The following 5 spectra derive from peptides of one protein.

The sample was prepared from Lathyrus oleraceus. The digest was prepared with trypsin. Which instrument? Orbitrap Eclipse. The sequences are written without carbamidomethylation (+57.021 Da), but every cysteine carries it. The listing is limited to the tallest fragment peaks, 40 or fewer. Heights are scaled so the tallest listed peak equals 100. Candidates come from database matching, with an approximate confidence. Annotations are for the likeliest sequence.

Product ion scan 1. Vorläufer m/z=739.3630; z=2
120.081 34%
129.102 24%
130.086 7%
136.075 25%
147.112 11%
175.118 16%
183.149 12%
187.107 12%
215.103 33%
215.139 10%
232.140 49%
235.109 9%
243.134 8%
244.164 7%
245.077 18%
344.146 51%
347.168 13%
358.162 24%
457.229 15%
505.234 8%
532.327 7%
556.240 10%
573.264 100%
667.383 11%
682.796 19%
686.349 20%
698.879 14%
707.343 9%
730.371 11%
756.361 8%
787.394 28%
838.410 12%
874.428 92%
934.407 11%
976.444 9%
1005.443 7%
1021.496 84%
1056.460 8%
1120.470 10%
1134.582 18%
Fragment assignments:
* 175.12 = y1 +R
* 232.14 = y2 +G
* 347.17 = y3 +D
* 573.26 = y5 +PE
* 686.35 = y6 +I
* 787.39 = y7 +T
* 874.43 = y8 +S
* 1021.50 = y9 +F
* 1134.58 = y10 +L
* 215.10 = b2 +VD
* 344.15 = b3 +E
* 457.23 = b4 +L
* 556.24 = y5-NH3
* 187.11 = a2
* 215.14 = int(TI)
* 235.11 = int(FS)
* 243.13 = int(EL)
* 245.08 = int(DE)
* 358.16 = int(DEL)
* 120.08 = imm(F)
Proposed peptides:
* VDELFSTIPEDGR (99%)

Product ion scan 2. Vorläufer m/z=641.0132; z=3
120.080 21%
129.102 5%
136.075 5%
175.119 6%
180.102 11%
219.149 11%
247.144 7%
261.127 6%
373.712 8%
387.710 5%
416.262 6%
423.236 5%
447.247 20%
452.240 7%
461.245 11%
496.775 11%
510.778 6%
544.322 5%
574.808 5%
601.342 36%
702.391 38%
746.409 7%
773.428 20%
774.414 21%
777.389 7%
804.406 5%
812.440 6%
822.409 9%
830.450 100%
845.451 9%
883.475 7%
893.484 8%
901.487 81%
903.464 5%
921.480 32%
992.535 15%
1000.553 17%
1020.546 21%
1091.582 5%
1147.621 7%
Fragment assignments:
* 175.12 = y1 +R
* 416.26 = y4 +AGI
* 544.32 = y5 +Q
* 601.34 = y6 +G
* 702.39 = y7 +T
* 773.43 = y8 +A
* 830.45 = y9 +G
* 901.49 = y10 +A
* 1000.55 = y11 +V
* 1147.62 = y12 +F
* 774.41 = b7
* 387.71 = b7^2
* 921.48 = b8 +F
* 461.25 = b8^2
* 1020.55 = b9 +V
* 510.78 = b9^2
* 1091.58 = b10 +A
* 574.81 = b11^2 +G
* 812.44 = y9-H2O
* 883.48 = y10-H2O
* 903.46 = b8-H2O
* 452.24 = b8-H2O^2
* 893.48 = a8
* 219.15 = int(VF-CO)
* 247.14 = int(VF)
* 120.08 = imm(F)
Proposed peptides:
* RKDSSTVFVAGATGQAGIR (99%)

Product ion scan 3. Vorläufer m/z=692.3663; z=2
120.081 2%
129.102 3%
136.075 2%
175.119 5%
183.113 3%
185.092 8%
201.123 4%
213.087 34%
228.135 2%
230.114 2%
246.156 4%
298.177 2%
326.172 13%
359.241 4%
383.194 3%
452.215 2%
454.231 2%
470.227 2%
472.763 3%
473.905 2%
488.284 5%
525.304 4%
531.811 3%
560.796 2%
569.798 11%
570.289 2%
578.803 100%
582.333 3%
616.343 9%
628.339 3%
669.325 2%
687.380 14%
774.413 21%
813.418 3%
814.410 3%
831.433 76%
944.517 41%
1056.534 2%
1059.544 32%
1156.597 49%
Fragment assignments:
* 175.12 = y1 +R
* 246.16 = y2 +A
* 359.24 = y3 +L
* 488.28 = y4 +E
* 616.34 = y5 +Q
* 687.38 = y6 +A
* 774.41 = y7 +S
* 831.43 = y8 +G
* 944.52 = y9 +L
* 472.76 = y9^2
* 1059.54 = y10 +D
* 1156.60 = y11 +P
* 578.80 = y11^2
* 628.34 = y12^2 +V
* 228.14 = b3 +AGV
* 813.42 = y8-H2O
* 814.41 = y8-NH3
* 569.80 = y11-H2O^2
* 570.29 = y11-NH3^2
* 185.09 = int(PD-CO)
* 213.09 = int(PD)
* 326.17 = int(PDL)
* 383.19 = int(PDLG)
* 470.23 = int(PDLGS)
Proposed peptides:
* AGVPDLGSAQELAR (99%)

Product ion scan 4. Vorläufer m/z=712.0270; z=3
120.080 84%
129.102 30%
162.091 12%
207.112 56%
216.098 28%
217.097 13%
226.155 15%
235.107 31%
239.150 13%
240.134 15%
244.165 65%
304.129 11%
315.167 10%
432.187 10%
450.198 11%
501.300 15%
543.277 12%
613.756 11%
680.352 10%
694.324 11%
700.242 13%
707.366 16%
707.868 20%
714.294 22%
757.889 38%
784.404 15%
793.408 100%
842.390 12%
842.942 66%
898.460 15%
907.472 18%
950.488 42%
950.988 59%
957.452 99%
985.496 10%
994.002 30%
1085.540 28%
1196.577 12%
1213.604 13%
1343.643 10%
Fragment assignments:
* 244.17 = y2 +PK
* 501.30 = y4 +EK
* 957.45 = y8
* 1085.54 = y9 +K
* 543.28 = y9^2
* 1213.60 = y10 +Q
* 707.37 = y12^2 +SI
* 757.89 = y13^2 +T
* 793.41 = y14^2 +A
* 842.94 = y15^2 +V
* 950.49 = y17^2 +SQ
* 994.00 = y18^2 +S
* 235.11 = b2 +FS
* 450.20 = b4 +SQ
* 129.10 = y1-H2O
* 226.16 = y2-H2O
* 842.39 = y7-H2O
* 1196.58 = y10-NH3
* 784.40 = y14-H2O^2
* 898.46 = y16-NH3^2
* 217.10 = b2-H2O
* 304.13 = b3-H2O
* 432.19 = b4-H2O
* 207.11 = a2
* 216.10 = int(SQ)
* 315.17 = int(SQV)
* 714.29 = int(PDEDEK)
* 120.08 = imm(F)
* 707.87 = y12^2 13C
* 950.99 = y17^2 13C
Proposed peptides:
* FSSQVATSIQKPDEDEKPK (99%)

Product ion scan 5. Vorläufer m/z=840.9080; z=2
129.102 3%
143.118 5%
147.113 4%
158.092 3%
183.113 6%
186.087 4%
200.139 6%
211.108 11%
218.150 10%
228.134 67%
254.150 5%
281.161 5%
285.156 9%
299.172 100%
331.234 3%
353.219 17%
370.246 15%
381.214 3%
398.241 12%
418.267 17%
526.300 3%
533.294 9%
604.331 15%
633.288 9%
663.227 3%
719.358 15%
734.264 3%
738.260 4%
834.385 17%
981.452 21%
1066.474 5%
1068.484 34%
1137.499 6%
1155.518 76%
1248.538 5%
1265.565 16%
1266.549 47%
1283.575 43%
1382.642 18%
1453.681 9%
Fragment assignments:
* 147.11 = y1 +K
* 218.15 = y2 +A
* 331.23 = y3 +I
* 418.27 = y4 +S
* 533.29 = y5 +D
* 604.33 = y6 +A
* 719.36 = y7 +D
* 834.39 = y8 +D
* 981.45 = y9 +F
* 1068.48 = y10 +S
* 1155.52 = y11 +S
* 1283.58 = y12 +Q
* 1382.64 = y13 +V
* 1453.68 = y14 +A
* 228.13 = b2 +LN
* 299.17 = b3 +A
* 398.24 = b4 +V
* 526.30 = b5 +Q
* 129.10 = y1-H2O
* 1137.50 = y11-H2O
* 1265.57 = y12-H2O
* 1266.55 = y12-NH3
* 633.29 = y12-H2O^2
* 211.11 = b2-NH3
* 281.16 = b3-H2O
* 381.21 = b4-NH3
* 200.14 = a2
* 370.25 = a4
* 158.09 = int(NA-CO)
* 186.09 = int(NA)
* 285.16 = int(NAV)
Proposed peptides:
* LNAVQSSFDDADSIAK (99%)

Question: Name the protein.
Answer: NAD(P)-binding domain-containing protein (KIW84_075688, A0A9D4ZZT6, Pisum sativum).

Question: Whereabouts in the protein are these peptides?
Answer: RKDSSTVFVAGATGQAGIR (105-123), AGVPDLGSAQELAR (137-150), LNAVQSSFDDADSIAK (166-181), VDELFSTIPEDGR (344-356), FSSQVATSIQKPDEDEKPK (420-438).

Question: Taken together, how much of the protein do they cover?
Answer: 81 of the 503 residues, or 16%.